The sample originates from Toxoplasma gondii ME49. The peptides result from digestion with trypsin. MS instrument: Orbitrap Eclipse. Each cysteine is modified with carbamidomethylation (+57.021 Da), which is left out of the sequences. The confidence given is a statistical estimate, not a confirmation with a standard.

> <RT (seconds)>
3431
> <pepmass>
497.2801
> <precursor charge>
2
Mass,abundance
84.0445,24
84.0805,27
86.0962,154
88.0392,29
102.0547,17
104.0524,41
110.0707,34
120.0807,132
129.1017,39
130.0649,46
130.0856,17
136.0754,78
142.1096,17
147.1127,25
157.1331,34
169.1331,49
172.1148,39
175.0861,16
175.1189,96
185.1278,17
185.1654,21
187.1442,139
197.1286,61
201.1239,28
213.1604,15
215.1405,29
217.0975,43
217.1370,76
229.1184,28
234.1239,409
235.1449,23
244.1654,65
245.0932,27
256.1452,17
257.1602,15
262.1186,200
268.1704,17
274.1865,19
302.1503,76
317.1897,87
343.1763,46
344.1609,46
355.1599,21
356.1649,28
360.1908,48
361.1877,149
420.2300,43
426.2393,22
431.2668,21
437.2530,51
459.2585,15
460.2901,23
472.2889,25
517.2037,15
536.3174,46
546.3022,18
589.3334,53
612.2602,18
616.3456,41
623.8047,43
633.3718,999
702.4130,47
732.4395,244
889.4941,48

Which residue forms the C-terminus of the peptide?
Residue: arginine (R).

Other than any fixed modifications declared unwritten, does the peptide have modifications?
Modifications to report: none.

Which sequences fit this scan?
NFVPVYVR
Reliability: very high, 99%
Runners-up: none

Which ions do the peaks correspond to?
120.0807 imm. F | 136.0754 imm. Y | 169.1331 VP-CO internal | 175.1189 y1+ | 197.1286 VP internal | 234.1239 a2+ | 245.0932 b2-NH3+ | 257.1602 y2-NH3+ | 262.1186 b2+ | 274.1865 y2+ | 317.1897 y5++ | 343.1763 b3-H2O+ | 344.1609 b3-NH3+ | 360.1908 PVY internal | 361.1877 b3+ | 437.2530 y3+ | 459.2585 VPVY internal | 536.3174 y4+ | 616.3456 y5-NH3+ | 633.3718 y5+ | 732.4395 y6+